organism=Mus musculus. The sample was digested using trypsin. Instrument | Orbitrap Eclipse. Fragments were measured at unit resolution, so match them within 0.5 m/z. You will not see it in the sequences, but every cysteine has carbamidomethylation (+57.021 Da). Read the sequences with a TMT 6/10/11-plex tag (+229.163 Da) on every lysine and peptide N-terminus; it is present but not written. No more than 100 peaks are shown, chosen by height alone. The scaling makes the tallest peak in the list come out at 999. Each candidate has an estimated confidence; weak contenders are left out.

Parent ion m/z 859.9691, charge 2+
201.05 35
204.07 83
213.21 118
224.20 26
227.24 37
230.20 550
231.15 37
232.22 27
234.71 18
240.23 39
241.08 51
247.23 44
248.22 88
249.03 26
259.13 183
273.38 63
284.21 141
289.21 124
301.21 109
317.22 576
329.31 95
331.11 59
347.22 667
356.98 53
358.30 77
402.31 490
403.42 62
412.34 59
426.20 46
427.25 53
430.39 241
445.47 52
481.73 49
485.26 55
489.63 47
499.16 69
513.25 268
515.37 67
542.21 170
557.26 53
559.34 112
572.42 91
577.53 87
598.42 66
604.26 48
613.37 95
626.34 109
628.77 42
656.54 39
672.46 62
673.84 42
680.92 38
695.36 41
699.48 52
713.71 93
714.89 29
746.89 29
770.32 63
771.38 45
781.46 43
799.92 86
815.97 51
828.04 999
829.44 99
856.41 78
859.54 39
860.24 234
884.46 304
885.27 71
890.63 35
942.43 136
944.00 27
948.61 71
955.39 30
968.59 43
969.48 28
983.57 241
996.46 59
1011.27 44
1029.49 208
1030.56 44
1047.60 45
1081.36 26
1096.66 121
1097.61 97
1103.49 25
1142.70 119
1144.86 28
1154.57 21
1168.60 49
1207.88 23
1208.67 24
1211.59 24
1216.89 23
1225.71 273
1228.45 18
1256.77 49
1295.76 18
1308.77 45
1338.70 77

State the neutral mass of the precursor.
Taking the proton mass 1.00728 off the m/z and then multiplying by 2 gives 1717.924 Da.

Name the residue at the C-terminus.
Arginine [R].

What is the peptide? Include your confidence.
SIM[Oxidation]ISGNVLPDATR 99%

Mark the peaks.
ion	m/z
y3	347.22
b1	317.22
a2	402.31
b2	430.39
y10	1029.49
y2-NH3	259.13
y5-NH3	542.21
y9	942.43
a1	289.21
y11 or b9-H2O	1142.70
y5 or b3-H2O	559.34
y3-H2O	329.31
b3	577.53
b7	948.61
b2-H2O	412.34
b8	1047.60

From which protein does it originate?
Galectin-9 (Lgals9, O08573), residues 238 to 251.

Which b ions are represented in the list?
b1, b2, b3, b7 and b8.

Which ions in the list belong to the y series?
y3, y9 and y10.